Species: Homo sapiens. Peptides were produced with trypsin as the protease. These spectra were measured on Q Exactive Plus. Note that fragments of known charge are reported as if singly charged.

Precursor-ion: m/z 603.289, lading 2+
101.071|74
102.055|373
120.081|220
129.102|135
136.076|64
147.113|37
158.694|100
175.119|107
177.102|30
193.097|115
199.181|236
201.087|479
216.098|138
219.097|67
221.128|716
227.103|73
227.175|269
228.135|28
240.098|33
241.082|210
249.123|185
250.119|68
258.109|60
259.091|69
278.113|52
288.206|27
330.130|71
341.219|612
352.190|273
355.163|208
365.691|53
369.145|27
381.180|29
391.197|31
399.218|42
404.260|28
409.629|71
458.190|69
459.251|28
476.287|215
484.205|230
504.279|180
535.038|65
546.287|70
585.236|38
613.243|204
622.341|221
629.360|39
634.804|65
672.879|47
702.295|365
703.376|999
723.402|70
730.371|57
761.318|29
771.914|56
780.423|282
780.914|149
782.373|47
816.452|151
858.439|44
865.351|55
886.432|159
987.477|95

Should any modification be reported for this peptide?
Negative.

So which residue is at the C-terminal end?
A, that is, alanine.

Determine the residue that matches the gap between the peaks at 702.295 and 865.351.
Subtraction gives 163.056, which matches the residue mass of tyrosine (Y) (163.063).

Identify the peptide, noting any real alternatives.
ILNYPEQEEA
Assignment confidence: 99%

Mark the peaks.
101.071: imm. Q, 102.055: imm. E, 136.076: imm. Y, 199.181: a2, 201.087: y2-H2O, 219.097: y2, 227.175: b2, 330.130: y3-H2O, 341.219: b3, 355.163: PEQ internal, 391.197: LNY internal, 458.190: y4-H2O, 476.287: a4, 484.205: PEQE internal, 504.279: b4, 613.243: PEQEE internal, 702.295: y6, 730.371: b6, 858.439: b7, 865.351: y7, 987.477: b8

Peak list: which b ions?
b2, b3, b4, b6, b7 and b8.